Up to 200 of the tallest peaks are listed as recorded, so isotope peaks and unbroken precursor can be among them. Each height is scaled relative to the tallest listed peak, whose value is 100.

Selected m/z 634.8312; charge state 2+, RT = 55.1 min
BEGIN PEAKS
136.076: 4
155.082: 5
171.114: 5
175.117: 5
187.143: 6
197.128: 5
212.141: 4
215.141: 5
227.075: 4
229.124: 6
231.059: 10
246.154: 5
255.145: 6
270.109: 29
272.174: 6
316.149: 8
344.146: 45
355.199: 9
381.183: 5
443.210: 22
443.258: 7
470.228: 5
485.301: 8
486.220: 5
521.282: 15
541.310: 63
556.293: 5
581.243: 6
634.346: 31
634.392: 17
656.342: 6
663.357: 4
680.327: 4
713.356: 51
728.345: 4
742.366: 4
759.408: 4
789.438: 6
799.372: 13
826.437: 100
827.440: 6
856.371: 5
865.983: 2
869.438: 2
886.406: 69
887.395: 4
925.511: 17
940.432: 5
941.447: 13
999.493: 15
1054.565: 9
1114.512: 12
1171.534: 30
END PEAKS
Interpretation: DDLVLGDPTAPR
Confidence: 90%
Other contenders: -
PTMs: none | Calculated mass: 1267.6408 Da | Mass error: +5.5 ppm | Intensity explained: 52% | Neutral mass: 1267.648 Da
Interpreted peaks: 171.114: internal LG, 175.117: y1, 231.059: b2, 255.145: y2-NH3, 270.109: internal GDP, 272.174: y2, 316.149: a3, 344.146: b3, 443.210: b4, 541.310: y5, 556.293: b5, 656.342: y6, 713.356: y7, 728.345: b7, 826.437: y8, 827.440: y8 13C, 925.511: y9

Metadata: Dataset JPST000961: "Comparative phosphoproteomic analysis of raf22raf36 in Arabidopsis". The analysed material came from Arabidopsis thaliana. The peptides result from digestion with trypsin. The instrument was TripleTOF 5600.